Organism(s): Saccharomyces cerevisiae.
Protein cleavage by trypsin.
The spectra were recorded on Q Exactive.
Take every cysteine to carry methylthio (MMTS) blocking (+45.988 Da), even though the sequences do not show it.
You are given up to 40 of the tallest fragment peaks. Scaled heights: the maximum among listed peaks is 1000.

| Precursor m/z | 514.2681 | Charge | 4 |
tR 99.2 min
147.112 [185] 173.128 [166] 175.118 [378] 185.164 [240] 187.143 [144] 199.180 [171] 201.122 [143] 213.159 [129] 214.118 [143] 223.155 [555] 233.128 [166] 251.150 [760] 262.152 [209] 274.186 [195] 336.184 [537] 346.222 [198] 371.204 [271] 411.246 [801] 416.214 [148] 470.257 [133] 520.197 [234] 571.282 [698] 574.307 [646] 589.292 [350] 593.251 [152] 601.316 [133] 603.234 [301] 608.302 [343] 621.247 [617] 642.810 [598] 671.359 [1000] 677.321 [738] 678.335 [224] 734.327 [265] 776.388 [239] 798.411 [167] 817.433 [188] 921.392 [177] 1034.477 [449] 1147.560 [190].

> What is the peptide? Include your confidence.
HLIEDIREYDVPYHVR
Confidence: confident
Alternatives: none in contention

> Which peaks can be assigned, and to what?
671.359  y5+
411.246  y3+
251.150  b2+
574.307  y4+
642.810  b10++
223.155  a2+
336.184  y5++
175.118  y1+
608.302  b5+
346.222  b3-H2O+
274.186  y2+

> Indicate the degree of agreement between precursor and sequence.
From the calculated m/z, 514.2668, an error of +2.5 ppm follows.

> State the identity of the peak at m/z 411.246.
The peak at m/z 411.246 is assigned to y3+, which represents the last 3 residues (HVR), charge 1+.

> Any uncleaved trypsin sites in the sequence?
The number of missed sites is 1: after R7.

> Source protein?
DNA polymerase epsilon catalytic subunit A (POL2, P21951), residues 237 to 252.